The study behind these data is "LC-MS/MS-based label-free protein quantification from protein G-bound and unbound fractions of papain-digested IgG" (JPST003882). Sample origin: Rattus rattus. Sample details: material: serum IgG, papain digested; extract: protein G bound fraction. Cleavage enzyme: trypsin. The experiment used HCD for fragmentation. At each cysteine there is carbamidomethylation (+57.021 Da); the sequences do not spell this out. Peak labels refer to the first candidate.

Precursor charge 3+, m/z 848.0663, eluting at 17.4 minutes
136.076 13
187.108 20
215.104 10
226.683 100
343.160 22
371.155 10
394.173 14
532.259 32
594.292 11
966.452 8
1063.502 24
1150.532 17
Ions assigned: 136.076 imm. Y | 187.108 a2 | 215.104 b2 | 343.160 b3 | 371.155 internal-SPGE | 394.173 y3 | 532.259 y10^2 | 594.292 y5 | 966.452 y9 | 1063.502 y10 | 1150.532 y11
Proposed peptides:
1) DVQMTQSPSYLAASPGESVSISCK, probability 90%
Elemental formula: C106H172N28O40S2; Precursor mass error: +1.7 ppm; Share of listed intensity explained: 64%; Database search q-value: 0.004; Precursor neutral mass: 2541.177 Da; Order not fixed by the main ion series: D1-V2, M4-A13, G16-V19, S20-I21, S22-K24